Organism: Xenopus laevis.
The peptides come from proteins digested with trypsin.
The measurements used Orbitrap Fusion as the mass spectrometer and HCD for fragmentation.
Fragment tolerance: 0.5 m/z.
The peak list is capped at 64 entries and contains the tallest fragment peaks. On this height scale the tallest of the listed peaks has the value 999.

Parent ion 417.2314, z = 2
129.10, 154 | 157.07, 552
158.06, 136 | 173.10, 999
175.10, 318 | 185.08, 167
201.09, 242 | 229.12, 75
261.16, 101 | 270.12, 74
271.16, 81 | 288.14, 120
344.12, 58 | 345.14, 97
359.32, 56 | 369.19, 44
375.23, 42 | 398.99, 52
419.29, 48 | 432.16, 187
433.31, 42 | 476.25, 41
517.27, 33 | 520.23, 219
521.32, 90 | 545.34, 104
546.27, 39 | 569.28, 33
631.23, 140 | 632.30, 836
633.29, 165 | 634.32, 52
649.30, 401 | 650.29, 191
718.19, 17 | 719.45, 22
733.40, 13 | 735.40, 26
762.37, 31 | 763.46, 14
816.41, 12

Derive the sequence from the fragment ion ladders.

For precursor m/z 417.2314 and charge 2+: neutral mass 832.448 Da.

y ions read from the C-terminal end; the starting point is water plus a proton (19.018):
y1 175.10: +156.08 = R
y2 288.14: +113.04 = L/I
y3 419.29: +131.15 = M
y4 520.23: +100.94 = T
y5 649.30: +129.07 = E
y6 762.37: +113.07 = L/I
The gap from the last y ion to the whole peptide (MH+) is 71.09, which corresponds to A

The match is ALETMIR (calculated mass 832.448 Da). Note that the steps do not separate L from I.

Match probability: 0.99
What each peak is:
157.07: a2+ or y1-H2O+
175.10: y1+
185.08: b2+
270.12: y2-H2O+
271.16: y2-NH3+
288.14: y2+
419.29: y3+
520.23: y4+
521.32: y4+ M+1
631.23: y5-H2O+
632.30: y5-NH3+
633.29: y5-NH3+ M+1
649.30: y5+
650.29: y5+ M+1
762.37: y6+
763.46: y6+ M+1